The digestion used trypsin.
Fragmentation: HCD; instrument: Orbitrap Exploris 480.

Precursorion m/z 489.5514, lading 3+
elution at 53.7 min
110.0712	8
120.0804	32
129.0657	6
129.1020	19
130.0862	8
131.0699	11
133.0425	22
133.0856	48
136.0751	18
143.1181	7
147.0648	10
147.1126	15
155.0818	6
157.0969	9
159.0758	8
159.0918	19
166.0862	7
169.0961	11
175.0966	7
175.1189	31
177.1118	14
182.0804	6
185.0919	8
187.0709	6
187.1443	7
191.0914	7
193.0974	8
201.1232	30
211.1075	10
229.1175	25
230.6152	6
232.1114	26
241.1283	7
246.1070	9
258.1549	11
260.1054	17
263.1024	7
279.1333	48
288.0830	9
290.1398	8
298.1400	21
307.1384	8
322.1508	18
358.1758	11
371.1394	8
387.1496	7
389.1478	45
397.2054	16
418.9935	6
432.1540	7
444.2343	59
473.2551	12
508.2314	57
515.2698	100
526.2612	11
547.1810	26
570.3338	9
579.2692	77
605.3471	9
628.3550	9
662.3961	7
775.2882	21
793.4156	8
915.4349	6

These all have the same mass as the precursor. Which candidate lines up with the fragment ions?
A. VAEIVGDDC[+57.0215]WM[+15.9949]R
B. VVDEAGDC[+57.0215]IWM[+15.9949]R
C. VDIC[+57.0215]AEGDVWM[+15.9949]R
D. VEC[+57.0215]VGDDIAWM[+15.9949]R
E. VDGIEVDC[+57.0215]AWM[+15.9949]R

D
Totals of matched b and y ions: 3 for A, 3 for B, 3 for C, 8 for D and 5 for E.

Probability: 0.99
Fragment ions: 515.27 = y4-CH4SO+; 579.27 = y4+; 444.23 = y3-CH4SO+; 508.23 = y3+; 389.15 = b3+; 175.12 = y1+; 201.12 = a2+; 229.12 = b2+; 133.04 = immonium C(cam); 775.29 = b7+; 159.09 = immonium W; 322.15 = y2+; 258.15 = y2-CH4SO+; 211.11 = b2-H2O+; 246.11 = y3-NH3++; 628.36 = y5-CH4SO+; 288.08 = internal-GDD; 290.14 = y4++; 371.14 = b3-H2O+; 432.15 = internal-C[+57.0215]VGD; 387.15 = internal-VGDD; 915.43 = y8-CH4SO+